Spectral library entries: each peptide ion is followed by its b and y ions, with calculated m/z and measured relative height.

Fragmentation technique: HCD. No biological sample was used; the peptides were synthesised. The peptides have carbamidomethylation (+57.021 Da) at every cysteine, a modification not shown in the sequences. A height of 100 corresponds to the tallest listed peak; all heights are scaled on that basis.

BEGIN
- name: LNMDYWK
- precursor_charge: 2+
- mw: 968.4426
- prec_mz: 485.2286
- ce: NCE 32
Product m/z  Abund  Annotation
856.366  100  y6
742.323  88  y5
333.192  87  y2
496.255  61  y3
228.134  58  b2
611.282  51  y4
147.113  31  y1
474.202  2  b4
359.175  1  b3
637.265  1  b5
END

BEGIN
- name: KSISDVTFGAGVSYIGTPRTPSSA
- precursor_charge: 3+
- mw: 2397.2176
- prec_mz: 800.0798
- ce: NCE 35
Product m/z  Abund  Annotation
873.442  100  y9
715.373  51  y7
1063.542  29  b11
986.527  27  y10
816.421  18  y8
935.483  14  b9
1149.590  13  y11
1236.622  13  y12
791.909  12  b16++
177.087  12  y2
1006.520  12  b10
468.245  11  b9++
1249.642  9  b13
630.346  6  b6
625.325  6  b13++
1412.706  6  b14
532.275  6  b11++
503.764  6  b10++
END

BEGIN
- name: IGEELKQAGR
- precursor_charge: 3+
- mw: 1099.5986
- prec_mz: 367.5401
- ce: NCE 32
Product m/z  Abund  Annotation
431.236  100  y4
559.331  95  y5
303.178  46  y3
494.265  45  y9++
672.415  45  y6
801.458  28  y7
175.119  20  y1
280.169  16  y5++
232.140  16  y2
336.711  13  y6++
401.233  9  y7++
171.113  8  b2
465.754  6  y8++
429.198  5  b4
300.155  2  b3
END

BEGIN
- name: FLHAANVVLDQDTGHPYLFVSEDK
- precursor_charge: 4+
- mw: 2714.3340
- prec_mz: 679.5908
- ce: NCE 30
Product m/z  Abund  Annotation
753.404  100  b7
932.442  52  y16++
875.900  46  y15++
654.336  35  b6
1097.551  31  y9
852.473  28  b8
818.386  21  y14++
478.214  20  y4
262.140  15  y2
377.206  15  b7++
696.843  11  y12++
147.113  11  y1
724.351  11  y6
577.283  10  y5
540.293  8  b5
398.219  8  b3
469.256  7  b4
981.976  6  y17++
837.435  6  y7
426.740  5  b8++
646.320  4  y11++
617.809  4  y10++
549.279  4  y9++
1000.499  3  y8
1291.632  3  y11
604.825  2  b11++
327.672  2  b6++
391.182  2  y3
261.160  2  b2
621.964  2  y16+++
545.927  1  y14+++
END

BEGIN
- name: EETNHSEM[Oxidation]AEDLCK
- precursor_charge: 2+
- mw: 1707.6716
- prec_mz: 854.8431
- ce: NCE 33
Product m/z  Abund  Annotation
307.143  100  y2
420.228  45  y3
1098.444  35  y9
147.113  29  y1
535.254  28  y4
1289.459  28  b11
611.242  25  b5
618.255  24  y10++
725.800  21  y12++
1402.543  15  b12
735.334  14  y6
645.233  13  b11++
259.092  13  b2
675.277  12  y11++
698.274  12  b6
827.317  12  b7
1011.412  12  y8
1235.503  11  y10
664.297  10  y5
1174.432  10  b10
974.352  9  b8
882.370  7  y7
790.322  6  y13++
1045.389  5  b9
1349.546  3  y11
1562.573  3  b13
487.680  3  b8++
587.719  2  b10++
1450.594  2  y12
END

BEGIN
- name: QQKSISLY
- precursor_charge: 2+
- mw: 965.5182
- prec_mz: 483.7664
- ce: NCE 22
Product m/z  Abund  Annotation
182.081  100  y1
295.165  24  y2
785.452  18  b7
393.229  13  b7++
710.408  12  y6
672.367  9  b6
382.197  7  y3
257.124  4  b2
585.336  4  b5
336.687  2  b6++
838.467  2  y7
495.281  1  y4
END

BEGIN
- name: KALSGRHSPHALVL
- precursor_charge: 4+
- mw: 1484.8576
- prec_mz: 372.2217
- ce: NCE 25
Product m/z  Abund  Annotation
419.238  100  b8++
419.239  100  b12+++
381.544  100  b11+++
571.812  46  b11++
132.102  37  y1
628.355  37  b12++
357.865  31  b10+++
452.262  24  b13+++
536.294  13  b10++
437.251  4  y8++
231.170  2  y2
453.261  1  y13+++
467.764  1  b9++
307.193  1  b6++
200.139  1  b2
837.469  1  b8
313.223  1  b3
END

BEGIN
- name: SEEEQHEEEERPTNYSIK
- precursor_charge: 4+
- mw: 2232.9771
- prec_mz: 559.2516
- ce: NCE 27
Product m/z  Abund  Annotation
673.308  100  y16+++
217.082  28  b2
630.294  13  y15+++
716.322  13  y17+++
554.293  6  y9++
816.387  6  y13++
747.857  5  y12++
147.113  4  y1
587.280  4  y14+++
544.594  4  y13+++
683.336  3  y11++
346.124  3  b3
862.853  1  b14++
618.815  1  y10++
489.772  1  y8++
END